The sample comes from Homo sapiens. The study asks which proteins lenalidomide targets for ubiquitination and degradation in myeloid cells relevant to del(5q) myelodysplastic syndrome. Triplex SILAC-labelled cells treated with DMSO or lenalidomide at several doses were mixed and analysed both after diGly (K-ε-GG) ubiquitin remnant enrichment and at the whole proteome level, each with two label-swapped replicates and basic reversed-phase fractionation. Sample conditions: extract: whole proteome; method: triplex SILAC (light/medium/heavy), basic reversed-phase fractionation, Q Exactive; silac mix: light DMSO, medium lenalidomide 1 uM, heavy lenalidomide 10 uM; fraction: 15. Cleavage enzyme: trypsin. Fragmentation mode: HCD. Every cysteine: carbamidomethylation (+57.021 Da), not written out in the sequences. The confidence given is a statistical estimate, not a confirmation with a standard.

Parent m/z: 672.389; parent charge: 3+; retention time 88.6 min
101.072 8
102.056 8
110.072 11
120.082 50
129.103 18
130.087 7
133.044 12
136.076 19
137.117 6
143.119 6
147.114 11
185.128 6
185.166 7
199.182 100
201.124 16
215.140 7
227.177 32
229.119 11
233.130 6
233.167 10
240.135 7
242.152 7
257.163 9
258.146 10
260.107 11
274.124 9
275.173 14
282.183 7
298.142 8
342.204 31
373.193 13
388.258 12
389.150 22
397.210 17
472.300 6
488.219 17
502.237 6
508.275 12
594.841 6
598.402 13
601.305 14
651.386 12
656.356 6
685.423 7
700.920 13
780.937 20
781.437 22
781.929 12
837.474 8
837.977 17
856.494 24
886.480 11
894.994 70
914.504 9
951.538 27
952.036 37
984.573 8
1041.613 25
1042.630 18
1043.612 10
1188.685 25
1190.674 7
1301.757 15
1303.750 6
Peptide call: ILDLCVLFGKGNSPLLQK (prob. 99%)
Mods: only the fixed ones | Matched intensity: 75% | Cleavages seen: 14 of 17 | Protein match: Activating signal cointegrator 1 complex subunit 2 (ASCC2, Q9H1I8) | Residues: 161-178 | Order not fixed by the main ion series: G9-K10, G11-N12, P14-L15
Peak assignments: y1+ +K at 147.114 | y2+ +Q at 275.173 | y3+ +L at 388.258 | y5+ +PL at 598.402 | y6+ +S at 685.423 | y8+ +GN at 856.494 | y10+ +GK at 1041.613 | y11+ +F at 1188.685 | y11++ at 594.841 | y12+ +L at 1301.757 | y12++ at 651.386 | y13++ +V at 700.920 | y14++ +C at 780.937 | y15++ +L at 837.474 | y16++ +D at 894.994 | y17++ +L at 951.538 | b2+ +IL at 227.177 | b3+ +D at 342.204 | y1-H2O+ at 129.103 | y1-NH3+ at 130.087 | y2-H2O+ at 257.163 | y2-NH3+ at 258.146 | y16-NH3++ at 886.480 | a2+ at 199.182 | internal LD-CO at 201.124 | internal LD at 229.119 | internal LQ at 242.152 | internal CV at 260.107 | internal LC at 274.124 | internal LCV at 373.193 | internal DLC at 389.150 | internal DLCV at 488.219 | internal LDLC at 502.237 | Q immonium at 101.072 | F immonium at 120.082 | C(cam) immonium at 133.044 | y14++ M+1 at 781.437 | y17++ M+1 at 952.036